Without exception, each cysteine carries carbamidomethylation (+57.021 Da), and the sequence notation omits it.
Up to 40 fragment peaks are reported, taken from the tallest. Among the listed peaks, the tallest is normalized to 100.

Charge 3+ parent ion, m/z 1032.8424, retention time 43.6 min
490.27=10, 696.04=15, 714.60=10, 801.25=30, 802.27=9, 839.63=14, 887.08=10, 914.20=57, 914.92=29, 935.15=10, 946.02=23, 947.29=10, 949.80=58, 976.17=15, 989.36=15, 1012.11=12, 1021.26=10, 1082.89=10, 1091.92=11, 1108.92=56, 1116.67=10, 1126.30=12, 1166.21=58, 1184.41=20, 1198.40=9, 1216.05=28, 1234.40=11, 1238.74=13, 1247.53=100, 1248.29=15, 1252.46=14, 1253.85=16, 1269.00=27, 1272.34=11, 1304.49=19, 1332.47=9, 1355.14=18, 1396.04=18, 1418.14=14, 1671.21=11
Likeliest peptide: FLQTLYNM(ox)GNAPEPNMTLMWNEKLPK [85%]
Mods: oxidation on M8; Elemental formula: C139H214N34O40S3; Monoisotopic mass: 3095.4919 Da; From protein: Formate acetyltransferase (C8U37_10680, A0A2T5IM95); Position in protein: 346-371; Neutral mass: 3095.505 Da; Order not shown by the fragments: F1-Q3, M8-N10, P12-E13, P14-N15, M16-M19, W20-K26
Peaks accounted for: 490.27 = b4; 696.04 = y11++; 801.25 = y13++; 914.92 = y15++; 949.80 = y16++; 1091.92 = b19++; 1108.92 = y19++; 1166.21 = y20++; 1198.40 = b10; 1238.74 = y21-H2O++; 1247.53 = y21++; 1252.46 = b11-NH3; 1304.49 = y22++; 1355.14 = y23++

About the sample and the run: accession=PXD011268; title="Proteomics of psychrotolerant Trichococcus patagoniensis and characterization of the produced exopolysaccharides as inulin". The sample was sourced from Trichococcus patagoniensis. Recorded for this sample: strain: DSM 18806T; material: cells; treatment: growth at 30 °C; extract: French press lysate, in-gel tryptic digest; fraction: gel slice a. Peptides were produced with trypsin as the protease. Fragmentation by CID; spectra measured on LTQ Orbitrap. Low-resolution MS/MS; allow 0.5 m/z on fragment masses.